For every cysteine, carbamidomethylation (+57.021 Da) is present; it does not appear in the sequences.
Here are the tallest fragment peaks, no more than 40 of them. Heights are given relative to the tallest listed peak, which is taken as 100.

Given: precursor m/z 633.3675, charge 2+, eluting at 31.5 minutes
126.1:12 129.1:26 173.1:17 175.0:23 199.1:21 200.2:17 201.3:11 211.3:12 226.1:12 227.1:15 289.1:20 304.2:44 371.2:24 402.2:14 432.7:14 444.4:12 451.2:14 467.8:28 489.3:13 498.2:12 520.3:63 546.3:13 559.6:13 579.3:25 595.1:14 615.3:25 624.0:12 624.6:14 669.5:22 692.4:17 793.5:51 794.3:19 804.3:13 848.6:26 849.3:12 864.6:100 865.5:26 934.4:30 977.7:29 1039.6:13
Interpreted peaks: 451.2: y3, 579.3: y4, 692.4: y5, 793.5: y6, 864.6: y7, 432.7: y7^2, 977.7: y8, 489.3: y8^2, 289.1: b3, 402.2: b4, 175.0: b2 or y1, 794.3: y6+i, 865.5: y7+i
Leading candidate: SSNIATIKYLR
Match probability: 0.99
Modifications: none; Mass error: +5.1 ppm; Intensity explained: 41%; Backbone bonds with an ion: 6 of 10; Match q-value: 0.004; Precursor neutral mass: 1264.720 Da

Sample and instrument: Origin (species): Sus scrofa domesticus. Conditions of this sample: strain: Duroc; material: seminal plasma extracellular vesicles; method: nano-LC C18, Orbitrap Fusion Lumos, positive mode, data-dependent acquisition. Digestion of the proteins employed trypsin. For these spectra the fragmentation method was HCD. Fragment masses are of low resolution, good to about 0.5 m/z.